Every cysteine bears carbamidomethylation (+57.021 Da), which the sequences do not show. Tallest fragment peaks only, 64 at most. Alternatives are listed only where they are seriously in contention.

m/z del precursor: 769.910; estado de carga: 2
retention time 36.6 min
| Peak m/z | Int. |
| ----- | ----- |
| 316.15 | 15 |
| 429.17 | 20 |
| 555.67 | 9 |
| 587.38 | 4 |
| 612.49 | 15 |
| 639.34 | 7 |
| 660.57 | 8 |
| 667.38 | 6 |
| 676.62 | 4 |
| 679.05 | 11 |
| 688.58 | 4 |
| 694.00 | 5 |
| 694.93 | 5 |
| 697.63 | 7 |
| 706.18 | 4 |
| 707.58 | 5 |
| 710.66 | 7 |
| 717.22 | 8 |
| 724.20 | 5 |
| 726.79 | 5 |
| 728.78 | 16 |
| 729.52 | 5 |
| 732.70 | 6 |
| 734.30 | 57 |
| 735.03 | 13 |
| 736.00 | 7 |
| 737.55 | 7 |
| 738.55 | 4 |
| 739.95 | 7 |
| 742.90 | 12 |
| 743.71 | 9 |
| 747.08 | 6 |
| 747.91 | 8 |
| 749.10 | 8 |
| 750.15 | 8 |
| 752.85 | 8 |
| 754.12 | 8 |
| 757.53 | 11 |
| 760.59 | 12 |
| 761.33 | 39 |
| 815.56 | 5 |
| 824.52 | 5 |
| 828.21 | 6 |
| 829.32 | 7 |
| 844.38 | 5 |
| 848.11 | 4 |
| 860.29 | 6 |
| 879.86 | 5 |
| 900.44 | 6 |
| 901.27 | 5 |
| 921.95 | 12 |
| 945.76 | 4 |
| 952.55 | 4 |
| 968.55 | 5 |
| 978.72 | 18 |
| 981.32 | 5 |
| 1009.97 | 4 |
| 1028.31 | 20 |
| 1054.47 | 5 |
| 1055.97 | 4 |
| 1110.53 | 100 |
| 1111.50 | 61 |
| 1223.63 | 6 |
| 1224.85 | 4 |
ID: SDILPIAQYYLDK (90%)
Formula: C72H111N15O22; Theoretical neutral mass: 1537.8028 Da; Matched intensity: 40%; Cleavages seen: 4 of 12; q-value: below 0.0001; Precursor neutral mass: 1537.805 Da; Order not shown by the fragments: S1-I3, P5-I6, Q8-K13
Ion assignments:
316.15 b3
429.17 b4
555.67 y9(2+)
612.49 y10(2+)
639.34 b6
761.33 precursor-H2O(2+)
829.32 y6
900.44 y7
1110.53 y9
1111.50 y9 13C
1223.63 y10

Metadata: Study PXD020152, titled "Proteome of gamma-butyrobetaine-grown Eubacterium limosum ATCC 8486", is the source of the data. The sample derives from Eubacterium limosum. Sample conditions: strain: ATCC 8486; genome: CP019962.1; material: cells; treatment: gamma-butyrobetaine as growth substrate; dose: 50 mM; medium: defined anaerobic low salt medium. Enzyme: trypsin. The spectra were recorded on Orbitrap Fusion. Fragment tolerance: 0.5 m/z.